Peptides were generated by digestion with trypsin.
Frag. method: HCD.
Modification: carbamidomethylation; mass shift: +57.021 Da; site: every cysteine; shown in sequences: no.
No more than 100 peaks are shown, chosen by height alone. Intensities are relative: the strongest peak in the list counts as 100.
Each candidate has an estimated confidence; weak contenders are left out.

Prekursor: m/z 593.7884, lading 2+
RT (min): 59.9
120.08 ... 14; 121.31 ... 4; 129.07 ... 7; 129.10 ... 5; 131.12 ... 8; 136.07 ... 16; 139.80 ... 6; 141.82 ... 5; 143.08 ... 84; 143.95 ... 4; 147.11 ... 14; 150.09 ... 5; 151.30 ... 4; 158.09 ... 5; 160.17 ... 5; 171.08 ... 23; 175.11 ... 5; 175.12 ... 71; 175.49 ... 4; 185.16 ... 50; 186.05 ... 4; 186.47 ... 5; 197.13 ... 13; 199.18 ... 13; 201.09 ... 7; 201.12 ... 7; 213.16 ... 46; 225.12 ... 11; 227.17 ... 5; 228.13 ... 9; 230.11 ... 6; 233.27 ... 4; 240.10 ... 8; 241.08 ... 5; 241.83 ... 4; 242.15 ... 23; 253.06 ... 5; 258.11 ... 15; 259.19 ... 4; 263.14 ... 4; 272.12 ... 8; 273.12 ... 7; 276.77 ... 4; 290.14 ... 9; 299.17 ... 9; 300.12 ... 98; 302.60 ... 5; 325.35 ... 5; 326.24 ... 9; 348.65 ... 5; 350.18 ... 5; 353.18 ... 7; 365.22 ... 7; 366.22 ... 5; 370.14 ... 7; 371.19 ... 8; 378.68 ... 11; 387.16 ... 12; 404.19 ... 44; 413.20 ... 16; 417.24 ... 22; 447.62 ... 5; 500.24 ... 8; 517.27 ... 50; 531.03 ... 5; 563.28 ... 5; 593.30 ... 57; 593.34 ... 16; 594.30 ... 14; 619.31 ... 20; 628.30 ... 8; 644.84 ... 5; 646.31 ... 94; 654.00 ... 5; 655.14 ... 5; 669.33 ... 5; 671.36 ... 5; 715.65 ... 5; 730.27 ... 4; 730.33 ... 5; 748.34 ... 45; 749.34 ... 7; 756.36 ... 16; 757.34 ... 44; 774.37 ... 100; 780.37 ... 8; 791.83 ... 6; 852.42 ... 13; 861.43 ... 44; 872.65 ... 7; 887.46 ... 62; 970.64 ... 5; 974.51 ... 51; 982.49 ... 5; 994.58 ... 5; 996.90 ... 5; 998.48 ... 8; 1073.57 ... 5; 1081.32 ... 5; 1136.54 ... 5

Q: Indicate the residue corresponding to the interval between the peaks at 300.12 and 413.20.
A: The two peaks differ by 113.08; this matches leucine or isoleucine (L/I), residue mass 113.08.

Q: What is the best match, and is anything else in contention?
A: {"(+42.01)-QELQELNDR": "confident, 99%"}

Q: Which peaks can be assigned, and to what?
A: 143.08 = a1; 158.09 = y1-NH3; 171.08 = b1; 175.12 = y1; 228.13 = internal LN; 230.11 = internal QE-CO; 240.10 = internal QE-H2O; 242.15 = internal LQ; 258.11 = internal QE; 272.12 = a2; 273.12 = y2-NH3; 290.14 = y2; 300.12 = b2; 353.18 = internal ELQ-H2O; 371.19 = internal ELQ; 378.68 = y6-H2O++; 387.16 = y3-NH3; 404.19 = y3; 413.20 = b3; 500.24 = y4-NH3; 517.27 = y4; 628.30 = y5-H2O; 646.31 = y5; 756.36 = y6-H2O; 757.34 = y6-NH3; 774.37 = y6; 887.46 = y7; 998.48 = y8-H2O

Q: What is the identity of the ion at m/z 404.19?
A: The signal at m/z 404.19 corresponds to y3, namely the last 3 residues (NDR), charge 1+.

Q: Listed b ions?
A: b1, b2 and b3.

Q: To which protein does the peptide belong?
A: Peripherin (PRPH, P41219), residues 99 to 107.

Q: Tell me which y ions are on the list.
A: y1, y2, y3, y4, y5, y6 and y7.